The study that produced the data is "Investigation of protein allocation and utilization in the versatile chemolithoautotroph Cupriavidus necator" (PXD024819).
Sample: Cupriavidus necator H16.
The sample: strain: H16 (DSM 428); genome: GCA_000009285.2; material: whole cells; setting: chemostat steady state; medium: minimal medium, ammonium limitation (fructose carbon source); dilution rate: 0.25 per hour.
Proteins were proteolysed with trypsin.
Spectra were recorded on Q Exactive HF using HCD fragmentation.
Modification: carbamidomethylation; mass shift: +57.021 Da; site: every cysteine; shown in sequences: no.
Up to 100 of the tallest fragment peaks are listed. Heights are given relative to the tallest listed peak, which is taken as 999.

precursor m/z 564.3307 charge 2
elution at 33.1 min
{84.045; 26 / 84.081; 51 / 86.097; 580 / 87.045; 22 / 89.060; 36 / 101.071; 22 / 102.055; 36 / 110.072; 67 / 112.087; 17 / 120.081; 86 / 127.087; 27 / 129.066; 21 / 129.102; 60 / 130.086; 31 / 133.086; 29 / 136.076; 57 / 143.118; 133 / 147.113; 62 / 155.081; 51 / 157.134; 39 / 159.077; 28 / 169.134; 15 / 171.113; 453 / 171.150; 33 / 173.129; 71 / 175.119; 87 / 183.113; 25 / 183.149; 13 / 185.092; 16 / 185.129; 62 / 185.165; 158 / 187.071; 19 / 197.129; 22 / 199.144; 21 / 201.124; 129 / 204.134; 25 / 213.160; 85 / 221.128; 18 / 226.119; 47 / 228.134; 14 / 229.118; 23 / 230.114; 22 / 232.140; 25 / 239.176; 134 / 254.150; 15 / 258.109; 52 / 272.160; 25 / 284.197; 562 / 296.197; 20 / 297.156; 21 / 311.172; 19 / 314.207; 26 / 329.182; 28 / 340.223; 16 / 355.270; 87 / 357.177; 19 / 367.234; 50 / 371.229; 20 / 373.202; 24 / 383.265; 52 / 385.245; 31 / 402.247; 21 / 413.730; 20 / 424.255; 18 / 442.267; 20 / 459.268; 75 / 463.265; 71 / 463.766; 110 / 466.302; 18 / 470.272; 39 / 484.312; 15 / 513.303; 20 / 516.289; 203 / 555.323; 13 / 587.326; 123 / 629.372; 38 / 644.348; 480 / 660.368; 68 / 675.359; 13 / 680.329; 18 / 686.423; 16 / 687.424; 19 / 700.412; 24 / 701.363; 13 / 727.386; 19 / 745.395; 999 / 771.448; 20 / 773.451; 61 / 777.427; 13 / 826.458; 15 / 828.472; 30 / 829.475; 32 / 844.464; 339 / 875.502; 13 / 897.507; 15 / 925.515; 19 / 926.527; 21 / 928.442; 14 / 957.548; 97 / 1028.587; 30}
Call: VALVTGAGGGIGR
Confidence in the match: 99%
Error: +0.9 ppm; Cleavages seen: 11 of 12; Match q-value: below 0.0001
Identified fragments:
745.40,y9
86.10,imm(L/I)
284.20,b3
644.35,y8
171.11,b2
844.46,y10
516.29,y6
185.17,int. LV-CO
143.12,a2
201.12,int. VT
587.33,y7
957.55,y11
175.12,y1
355.27,a4
213.16,int. LV
459.27,y5
173.13,int. VT-CO
185.13,int. AL
383.27,b4
470.27,y11-H2O^2+
157.13,int. AL-CO
385.25,int. ALVT
1028.59,y12
329.18,int. VTGA
159.08,int. TG
314.21,int. LVT
232.14,y2
183.11,int. VT-H2O
373.20,y9^2+
230.11,int. TGA
101.07,int. GA-CO
402.25,y4
129.07,int. GA
296.20,int. LVT-H2O
371.23,int. LVTG
413.73,y10-H2O^2+
727.39,y9-H2O
466.30,b5-H2O
112.09,imm(R-NH3)
826.46,y10-H2O
484.31,b5
228.13,int. GGI
555.32,precursor-H2O^2+